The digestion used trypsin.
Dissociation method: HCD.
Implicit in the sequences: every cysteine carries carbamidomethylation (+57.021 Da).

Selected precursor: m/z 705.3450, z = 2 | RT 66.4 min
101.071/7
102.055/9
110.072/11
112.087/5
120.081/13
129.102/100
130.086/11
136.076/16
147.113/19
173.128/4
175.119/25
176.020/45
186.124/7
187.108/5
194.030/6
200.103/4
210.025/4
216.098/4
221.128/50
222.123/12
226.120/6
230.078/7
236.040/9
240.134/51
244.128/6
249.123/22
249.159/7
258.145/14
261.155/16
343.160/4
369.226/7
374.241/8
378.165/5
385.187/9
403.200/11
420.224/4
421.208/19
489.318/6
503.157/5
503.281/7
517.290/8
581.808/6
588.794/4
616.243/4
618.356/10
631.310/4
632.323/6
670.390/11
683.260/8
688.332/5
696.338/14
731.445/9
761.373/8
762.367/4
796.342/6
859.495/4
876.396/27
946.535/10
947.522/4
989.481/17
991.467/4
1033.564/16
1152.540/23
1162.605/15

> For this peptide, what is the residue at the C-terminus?
Lysine, K.

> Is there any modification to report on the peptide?
Yes, specifically deamidation on Q6.

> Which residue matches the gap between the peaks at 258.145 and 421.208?
The spacing comes out at 163.063. That corresponds to tyrosine (Y), residue mass 163.063.

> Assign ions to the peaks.
y(1) +K at 147.113, y(2) +N at 261.155, y(3) +L at 374.241, y(4) +E at 503.281, y(5) +E at 632.323, y(6) +Q[+0.9840] at 761.373, y(7) +D at 876.396, y(8) +I at 989.481, y(9) +Y at 1152.540, b(2) +EK at 258.145, b(3) +Y at 421.208, y(1)-H2O at 129.102, y(1)-NH3 at 130.086, y(2)-NH3 at 244.128, b(2)-H2O at 240.134, b(3)-H2O at 403.200, b(5)-H2O at 631.310, a(1) at 102.055, p-H2O²⁺ at 696.338, Imm-Y at 136.076

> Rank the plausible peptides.
EKYIDQ[+0.9840]EELNK (almost certain)

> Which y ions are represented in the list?
y1, y2, y3, y4, y5, y6, y7, y8 and y9.

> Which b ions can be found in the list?
b2 and b3.

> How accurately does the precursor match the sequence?
Against the calculated m/z of 705.3434, the error is +2.3 ppm.

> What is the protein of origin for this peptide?
Heat shock protein HSP 90-alpha A2 (HSP90AA2P, Q14568), residues 281 to 291 (not unique: other genes encoding it, 3).